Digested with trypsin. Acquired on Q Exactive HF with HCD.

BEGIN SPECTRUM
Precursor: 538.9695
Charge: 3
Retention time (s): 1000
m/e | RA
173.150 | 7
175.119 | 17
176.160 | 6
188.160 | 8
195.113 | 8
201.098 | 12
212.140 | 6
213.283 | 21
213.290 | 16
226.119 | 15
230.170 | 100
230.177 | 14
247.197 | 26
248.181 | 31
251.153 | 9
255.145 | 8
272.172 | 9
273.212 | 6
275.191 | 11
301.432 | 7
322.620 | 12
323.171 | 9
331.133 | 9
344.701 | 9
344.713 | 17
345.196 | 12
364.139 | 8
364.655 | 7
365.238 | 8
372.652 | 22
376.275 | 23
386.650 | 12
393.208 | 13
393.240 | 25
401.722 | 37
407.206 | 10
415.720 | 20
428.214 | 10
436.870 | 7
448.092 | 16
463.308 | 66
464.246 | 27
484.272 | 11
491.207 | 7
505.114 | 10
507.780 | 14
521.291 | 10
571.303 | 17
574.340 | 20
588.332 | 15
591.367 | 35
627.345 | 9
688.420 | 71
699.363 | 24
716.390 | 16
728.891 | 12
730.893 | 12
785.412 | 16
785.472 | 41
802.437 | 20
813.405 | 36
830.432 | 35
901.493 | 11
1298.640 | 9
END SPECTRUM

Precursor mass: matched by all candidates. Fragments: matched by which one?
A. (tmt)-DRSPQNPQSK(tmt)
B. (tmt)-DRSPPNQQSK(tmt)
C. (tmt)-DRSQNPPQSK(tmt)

Answer C: (tmt)-DRSQNPPQSK(tmt). For the b and y ions, the match counts are 9 for A, 6 for B and 14 for C.

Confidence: 0.99
Annotated peaks: y(1) at 376.275 | y(2) at 463.308 | y(3) at 591.367 | y(4) at 688.420 | y(4)++ at 344.713 | y(5) at 785.472 | y(5)++ at 393.240 | b(1) at 345.196 | b(2)++ at 251.153 | b(3) at 588.332 | b(4) at 716.390 | b(5) at 830.432 | b(5)++ at 415.720 | b(6)++ at 464.246 | y(3)-NH3 at 574.340 | y(9)-NH3++ at 627.345 | b(2)-NH3 at 484.272 | b(3)-NH3 at 571.303 | b(4)-NH3 at 699.363 | b(5)-NH3 at 813.405 | b(5)-NH3++ at 407.206 | a(5) at 802.437 | internal PP at 195.113 | internal PQ at 226.119 | internal PPQ at 323.171 | cleaved tag at 230.170